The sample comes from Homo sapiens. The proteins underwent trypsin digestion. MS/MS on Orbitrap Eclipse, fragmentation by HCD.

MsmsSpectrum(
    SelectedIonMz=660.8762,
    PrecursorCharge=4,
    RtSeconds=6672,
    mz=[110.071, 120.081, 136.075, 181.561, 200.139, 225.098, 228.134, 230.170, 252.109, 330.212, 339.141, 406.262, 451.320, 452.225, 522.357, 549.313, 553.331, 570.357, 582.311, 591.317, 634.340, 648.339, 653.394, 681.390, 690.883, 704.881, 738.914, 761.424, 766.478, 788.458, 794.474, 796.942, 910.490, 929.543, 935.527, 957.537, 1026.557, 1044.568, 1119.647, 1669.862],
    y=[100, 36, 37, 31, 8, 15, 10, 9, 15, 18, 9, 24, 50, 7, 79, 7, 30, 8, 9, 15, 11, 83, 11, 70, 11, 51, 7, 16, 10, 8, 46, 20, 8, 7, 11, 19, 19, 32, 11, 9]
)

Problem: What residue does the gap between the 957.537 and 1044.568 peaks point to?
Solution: The peaks are 87.031 apart, matching serine (S) with residue mass 87.032.

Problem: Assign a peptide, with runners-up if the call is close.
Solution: [+304.2071]-TFQLYSHNLIALFEHAK[+304.2071], 99%

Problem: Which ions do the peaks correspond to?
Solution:
- y1+, 451.32
- y2+, 522.36
- y3++, 330.21
- y4+, 788.46
- y5+, 935.53
- y7+, 1119.65
- b1+, 406.26
- b2+, 553.33
- b3+, 681.39
- b4+, 794.47
- b5+, 957.54
- b6+, 1044.57
- b7++, 591.32
- b8++, 648.34
- b9++, 704.88
- b10++, 761.42
- b11++, 796.94
- b6-H2O+, 1026.56
- b7-H2O++, 582.31
- a3+, 653.39
- a4+, 766.48
- a5+, 929.54
- internal NL-CO, 200.14
- internal SH, 225.10
- internal NL, 228.13
- internal HN, 252.11
- internal SHN, 339.14
- internal SHNL, 452.23
- H immonium, 110.07
- F immonium, 120.08
- Y immonium, 136.08

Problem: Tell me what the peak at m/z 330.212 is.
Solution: At m/z 330.212 the ion is y3++, which denotes the last 3 residues (HAK), charge 2+.